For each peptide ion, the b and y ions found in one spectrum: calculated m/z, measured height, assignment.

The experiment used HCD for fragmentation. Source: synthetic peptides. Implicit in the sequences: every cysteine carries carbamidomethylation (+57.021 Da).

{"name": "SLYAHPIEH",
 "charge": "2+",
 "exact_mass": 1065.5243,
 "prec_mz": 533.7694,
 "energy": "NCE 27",
 "mz_values": [156.077,201.123,285.119,316.661,352.180,364.187,398.203,433.711,435.224,456.235,490.253,495.256,572.283,632.315,669.336,703.352,782.420,866.416,911.462,979.500],
 "intensity_values": [639,361,140,189,108,322,74,855,95,18,155,999,310,394,24,407,63,611,275,10],
 "assignment": ["y1","b2","y2","y5++","y6++","b3","y3","y7++","b4","b8++","y8++","y4","b5","y5","b6","y6","b7","y7","b8","y8"]}

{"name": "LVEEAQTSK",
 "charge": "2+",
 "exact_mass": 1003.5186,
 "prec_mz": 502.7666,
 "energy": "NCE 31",
 "mz_values": [147.113,213.160,234.145,335.193,342.202,446.225,463.251,534.288,663.331,792.373,891.442],
 "intensity_values": [53,275,61,148,23,55,53,173,206,999,178],
 "assignment": ["y1","b2","y2","y3","b3","y8++","y4","y5","y6","y7","y8"]}

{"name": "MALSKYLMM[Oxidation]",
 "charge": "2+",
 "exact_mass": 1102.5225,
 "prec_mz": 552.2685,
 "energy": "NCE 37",
 "mz_values": [166.053,203.085,297.094,316.169,403.201,410.178,531.296,573.241,694.359,701.336,788.368,807.443,901.452,938.484,972.489],
 "intensity_values": [999,887,673,139,43,153,38,160,108,166,344,128,160,8,91],
 "assignment": ["y1","b2","y2","b3","b4","y3","b5","y4","b6","y5","y6","b7","y7","b8","y8"]}

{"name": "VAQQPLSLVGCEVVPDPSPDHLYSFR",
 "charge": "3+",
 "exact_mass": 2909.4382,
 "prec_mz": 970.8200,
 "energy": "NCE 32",
 "mz_values": [171.113,175.119,299.171,322.187,409.219,427.230,517.756,524.283,561.272,572.283,609.799,637.367,685.367,715.839,765.373,822.426,837.483,936.551,987.954,993.573,1034.505,1037.489,1094.031,1218.590,1242.615,1282.646,1306.644,1333.617,1430.670,1529.738,1974.901],
 "intensity_values": [131,81,295,22,93,143,143,24,40,91,335,27,71,168,64,286,42,56,54,27,177,46,24,999,157,25,22,31,632,79,30],
 "assignment": ["b2","y1","b3","y2","y3","b4","y8++","b5","y9++","y4","y10++","b6","y5","y12++","y13++","y6","b8","b9","y17++","b10","y8","y18++","y19++","y10","y22++","b12","y23++","y11","y12","y13","y17"]}

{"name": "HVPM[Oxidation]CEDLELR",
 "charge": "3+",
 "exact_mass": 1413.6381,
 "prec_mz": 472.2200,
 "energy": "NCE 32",
 "mz_values": [175.119,237.135,241.115,288.203,334.187,417.246,481.223,530.330,641.253,645.357,774.399,885.323,934.430],
 "intensity_values": [583,398,181,452,121,382,347,532,96,999,200,44,142],
 "assignment": ["y1","b2","b4++","y2","b3","y3","b4","y4","b5","y5","y6","b7","y7"]}

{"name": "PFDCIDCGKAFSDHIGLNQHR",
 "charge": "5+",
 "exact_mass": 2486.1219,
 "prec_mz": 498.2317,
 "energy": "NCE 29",
 "mz_values": [175.119,245.128,312.178,325.514,360.155,362.696,419.238,440.236,520.186,545.281,554.279,580.618,588.797,618.960,656.655,667.363,697.850,709.999,724.385,757.308,790.408,837.469],
 "intensity_values": [582,355,548,267,340,391,482,806,396,445,663,424,460,592,658,509,732,503,999,195,193,198],
 "assignment": ["y1","b2","y2","y8+++","b3","y6++","y7++","y3","b4","y9++","y4","y15+++","y10++","y16+++","y17+++","y5","y12++","y18+++","y6","b13++","y14++","y7"]}

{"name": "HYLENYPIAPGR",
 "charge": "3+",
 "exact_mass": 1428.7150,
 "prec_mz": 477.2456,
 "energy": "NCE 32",
 "mz_values": [165.100,175.119,232.140,272.132,301.130,305.687,329.153,329.193,387.219,400.230,410.685,414.214,513.314,543.256,610.367,657.299,773.430,820.362],
 "intensity_values": [45,159,29,12,337,320,12,335,9,748,13,151,512,205,999,587,10,237],
 "assignment": ["y3++","y1","y2","b4++","b2","y6++","b5++","y3","y7++","y4","b6++","b3","y5","b4","y6","b5","y7","b6"]}

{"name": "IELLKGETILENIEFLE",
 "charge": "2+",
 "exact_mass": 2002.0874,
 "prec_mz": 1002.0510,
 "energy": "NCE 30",
 "mz_values": [148.060,243.134,261.145,356.218,408.213,469.302,555.842,620.363,677.385,733.927,783.461,884.509,997.593,1110.677,1239.719,1353.762],
 "intensity_values": [415,999,547,578,106,201,141,262,247,295,158,322,521,297,294,279],
 "assignment": ["y1","b2","y2","b3","y3","b4","b10++","b11++","b12++","b13++","b7","b8","b9","b10","b11","b12"]}